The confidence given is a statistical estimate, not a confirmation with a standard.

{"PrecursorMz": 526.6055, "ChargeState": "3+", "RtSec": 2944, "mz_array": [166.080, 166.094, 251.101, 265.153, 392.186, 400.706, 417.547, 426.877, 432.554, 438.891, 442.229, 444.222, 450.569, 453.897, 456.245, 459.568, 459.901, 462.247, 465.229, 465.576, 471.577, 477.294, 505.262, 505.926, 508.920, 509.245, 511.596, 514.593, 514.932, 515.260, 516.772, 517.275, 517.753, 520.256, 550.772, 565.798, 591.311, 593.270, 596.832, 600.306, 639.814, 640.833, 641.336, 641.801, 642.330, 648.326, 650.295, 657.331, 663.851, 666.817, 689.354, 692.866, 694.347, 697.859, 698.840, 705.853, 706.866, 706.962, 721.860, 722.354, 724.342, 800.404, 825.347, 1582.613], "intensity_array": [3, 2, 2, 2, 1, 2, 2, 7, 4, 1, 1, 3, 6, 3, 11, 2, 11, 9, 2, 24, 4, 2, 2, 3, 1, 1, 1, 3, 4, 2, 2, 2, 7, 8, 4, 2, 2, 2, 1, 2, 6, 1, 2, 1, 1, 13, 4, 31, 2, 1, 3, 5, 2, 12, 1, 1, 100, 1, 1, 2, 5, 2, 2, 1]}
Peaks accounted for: 265.153 [y2] | 550.772 [b10 2+] | 591.311 [b11-H2O 2+] | 600.306 [b11 2+] | 648.326 [b12-H2O 2+] | 657.331 [b12 2+] | 689.354 [y12 2+] | 694.347 [y6] | 697.859 [b13-H2O 2+] | 706.866 [b13 2+]
Suggested sequence: EAGERRKGTDVNVF (probable)
Modified residues: none; Precursor error: -0.7 ppm; Share of listed intensity explained: 48%; Bond coverage: 6 of 13; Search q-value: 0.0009; Neutral mass: 1576.795 Da; Residues the ladder does not order: E1-A2, G3-G8, T9-D10

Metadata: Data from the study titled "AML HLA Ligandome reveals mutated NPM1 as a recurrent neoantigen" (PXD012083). In terms of species, the sample is from Homo sapiens. The sample: material: peripheral blood mononuclear cells; clinical group: acute myeloid leukemia; extract: HLA-bound peptides (immunoprecipitation). The peptides were measured without protease digestion. Tandem mass spectra were obtained by CID.